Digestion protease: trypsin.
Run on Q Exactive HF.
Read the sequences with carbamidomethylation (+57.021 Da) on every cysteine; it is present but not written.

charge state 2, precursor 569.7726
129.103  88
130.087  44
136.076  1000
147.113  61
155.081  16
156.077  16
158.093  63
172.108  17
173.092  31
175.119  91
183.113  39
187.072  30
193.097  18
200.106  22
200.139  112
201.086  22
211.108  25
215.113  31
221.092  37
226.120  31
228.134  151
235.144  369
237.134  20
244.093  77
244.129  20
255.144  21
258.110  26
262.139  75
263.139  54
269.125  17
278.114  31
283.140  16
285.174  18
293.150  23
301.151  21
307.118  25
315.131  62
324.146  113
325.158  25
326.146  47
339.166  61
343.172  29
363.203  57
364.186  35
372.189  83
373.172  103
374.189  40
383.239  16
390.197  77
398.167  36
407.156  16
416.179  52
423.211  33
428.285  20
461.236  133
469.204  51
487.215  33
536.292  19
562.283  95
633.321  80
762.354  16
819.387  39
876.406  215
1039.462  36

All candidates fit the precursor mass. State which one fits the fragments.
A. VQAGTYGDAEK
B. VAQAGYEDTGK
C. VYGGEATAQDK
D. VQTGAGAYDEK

(C)
The b and y ion matches total 3 for A, 2 for B, 10 for C and 3 for D.

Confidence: 99%
What each peak is:
mz,ion
129.103,y1-H2O+
130.087,y1-NH3+
136.076,immonium Y
147.113,y1+
155.081,int. AT-H2O
173.092,int. AT
187.072,int. GE
193.097,int. YG-CO
201.086,int. EA
221.092,int. YG
235.144,a2+
244.093,int. QD
244.129,y2-H2O+
258.110,int. GEA
262.139,y2+
263.139,b2+
278.114,int. YGG
283.140,int. TAQ-H2O
301.151,int. TAQ
315.131,int. AQD
372.189,y3-H2O+
373.172,y3-NH3+
390.197,y3+
407.156,int. YGGE
416.179,int. TAQD
461.236,y4+
562.283,y5+
633.321,y6+
819.387,y8+
876.406,y9+
1039.462,y10+